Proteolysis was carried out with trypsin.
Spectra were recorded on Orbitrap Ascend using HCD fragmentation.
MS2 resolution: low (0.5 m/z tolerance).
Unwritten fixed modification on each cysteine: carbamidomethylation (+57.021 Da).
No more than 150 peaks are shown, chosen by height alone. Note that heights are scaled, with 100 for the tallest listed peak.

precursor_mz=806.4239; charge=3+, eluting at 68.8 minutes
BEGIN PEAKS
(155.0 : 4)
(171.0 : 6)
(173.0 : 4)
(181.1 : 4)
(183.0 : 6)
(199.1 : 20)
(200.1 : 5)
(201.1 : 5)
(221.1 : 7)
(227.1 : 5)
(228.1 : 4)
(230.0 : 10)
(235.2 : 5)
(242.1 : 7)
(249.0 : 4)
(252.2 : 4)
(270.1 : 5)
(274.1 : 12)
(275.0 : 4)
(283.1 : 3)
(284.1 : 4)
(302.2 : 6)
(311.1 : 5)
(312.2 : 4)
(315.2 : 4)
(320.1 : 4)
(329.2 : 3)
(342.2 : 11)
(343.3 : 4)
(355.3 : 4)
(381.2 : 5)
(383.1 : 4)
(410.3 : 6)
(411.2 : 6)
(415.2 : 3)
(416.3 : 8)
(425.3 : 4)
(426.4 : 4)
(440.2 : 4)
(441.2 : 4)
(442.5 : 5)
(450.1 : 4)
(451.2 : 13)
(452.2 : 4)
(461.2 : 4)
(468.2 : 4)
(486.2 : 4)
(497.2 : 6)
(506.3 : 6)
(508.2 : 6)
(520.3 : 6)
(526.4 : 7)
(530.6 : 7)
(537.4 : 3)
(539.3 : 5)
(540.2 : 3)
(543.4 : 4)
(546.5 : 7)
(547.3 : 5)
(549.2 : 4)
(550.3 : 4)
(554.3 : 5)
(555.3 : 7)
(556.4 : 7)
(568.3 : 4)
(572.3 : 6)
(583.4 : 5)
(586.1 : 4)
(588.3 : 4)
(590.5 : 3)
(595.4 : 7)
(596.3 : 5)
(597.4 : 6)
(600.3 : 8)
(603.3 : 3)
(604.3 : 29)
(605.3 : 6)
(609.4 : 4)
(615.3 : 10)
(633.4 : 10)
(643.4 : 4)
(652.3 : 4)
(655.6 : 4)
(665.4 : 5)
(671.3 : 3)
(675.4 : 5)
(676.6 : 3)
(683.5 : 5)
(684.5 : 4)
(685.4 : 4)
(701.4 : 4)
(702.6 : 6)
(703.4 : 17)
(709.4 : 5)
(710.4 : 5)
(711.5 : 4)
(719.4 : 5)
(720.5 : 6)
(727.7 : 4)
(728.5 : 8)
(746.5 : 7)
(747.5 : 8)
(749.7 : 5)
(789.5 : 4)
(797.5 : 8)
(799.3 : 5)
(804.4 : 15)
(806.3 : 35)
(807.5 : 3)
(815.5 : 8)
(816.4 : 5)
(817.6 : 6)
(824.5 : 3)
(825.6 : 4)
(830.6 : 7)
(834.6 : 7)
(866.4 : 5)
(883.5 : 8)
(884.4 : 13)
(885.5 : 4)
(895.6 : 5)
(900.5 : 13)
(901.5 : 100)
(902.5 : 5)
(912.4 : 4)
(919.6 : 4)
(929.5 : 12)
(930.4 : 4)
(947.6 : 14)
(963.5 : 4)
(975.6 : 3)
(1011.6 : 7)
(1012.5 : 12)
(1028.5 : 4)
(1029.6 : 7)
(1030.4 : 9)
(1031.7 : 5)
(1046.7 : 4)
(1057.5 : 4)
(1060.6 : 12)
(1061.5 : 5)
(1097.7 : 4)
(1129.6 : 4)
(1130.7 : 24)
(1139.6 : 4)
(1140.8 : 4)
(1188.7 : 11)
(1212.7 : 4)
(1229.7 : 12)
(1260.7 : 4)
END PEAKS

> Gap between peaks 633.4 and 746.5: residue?
The spacing of 113.1 matches leucine or isoleucine (L/I), whose residue mass is 113.1.

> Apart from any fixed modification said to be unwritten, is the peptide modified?
Yes. Present: a heavy SILAC label on K22.

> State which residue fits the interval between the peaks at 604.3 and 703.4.
The residue mass of valine (V) is 99.1, which matches the gap of 99.1.

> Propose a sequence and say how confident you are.
LLDFGSLSNLQVTQPTVGMNFK[Label:13C(6)15N(2)] [high, 99%]

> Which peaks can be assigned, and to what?
mz,ion
302.2,y(2)
416.3,y(3)
604.3,y(5)
703.4,y(6)
804.4,y(7)
901.5,y(8)
451.2,y(8)^2
1029.6,y(9)
1130.7,y(10)
1229.7,y(11)
342.2,b(3)
633.4,b(6)
746.5,b(7)
947.6,b(9)
1060.6,b(10)
1188.7,b(11)
883.5,y(8)-H2O
884.4,y(8)-NH3
1012.5,y(9)-NH3
929.5,b(9)-H2O
615.3,y(11)^2 or b(6)-H2O
605.3,y(5) 13C
885.5,y(8)-NH3 13C
902.5,y(8) 13C
930.4,b(9)-H2O 13C
1061.5,b(10) 13C

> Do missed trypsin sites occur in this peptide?
It has none.

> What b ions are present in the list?
b3, b6, b7, b9, b10 and b11.